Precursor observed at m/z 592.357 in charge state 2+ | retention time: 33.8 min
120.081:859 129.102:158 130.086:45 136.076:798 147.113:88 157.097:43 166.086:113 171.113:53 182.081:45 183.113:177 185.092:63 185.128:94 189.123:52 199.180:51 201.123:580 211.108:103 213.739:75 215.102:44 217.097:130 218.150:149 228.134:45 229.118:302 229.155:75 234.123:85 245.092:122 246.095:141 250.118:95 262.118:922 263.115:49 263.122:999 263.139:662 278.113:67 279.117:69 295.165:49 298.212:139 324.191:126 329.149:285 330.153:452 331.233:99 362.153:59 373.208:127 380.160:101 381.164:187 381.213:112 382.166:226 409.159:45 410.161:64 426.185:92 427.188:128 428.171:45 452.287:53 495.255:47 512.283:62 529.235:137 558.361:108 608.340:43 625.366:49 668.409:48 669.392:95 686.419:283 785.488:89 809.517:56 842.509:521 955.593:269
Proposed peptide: EVLGVQNILAK (very high)
Mods: none | Formula: C53H94N14O16 | Calculated mass: 1182.6972 Da | Matched intensity: 29% | Source protein: Small ribosomal subunit protein uS5 (rpsE, Q5ZYM6) | Residues: 117-127 | Organism: Legionella pneumophila | Specificity: one end was not made by the enzyme | Residues whose order the peaks leave open: E1-V2, N7-I8
Labelled peaks: 201.12 is a2 | 842.51 is y8 | 229.12 is b2 | 686.42 is y6 | 955.59 is y9 | 129.10 is y1-H2O | 218.15 is y2 | 298.21 is int. ILA | 324.19 is b3-H2O | 381.21 is b4-H2O | 558.36 is y5 | 211.11 is b2-H2O | 331.23 is y3 | 669.39 is y6-NH3 | 785.49 is y7 | 147.11 is y1 | 130.09 is y1-NH3 | 608.34 is b6-H2O

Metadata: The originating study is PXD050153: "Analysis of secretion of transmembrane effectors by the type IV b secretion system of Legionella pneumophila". The biological source of the sample is Legionella pneumophila. enzyme=trypsin. Instrument = Q Exactive; fragmentation = HCD.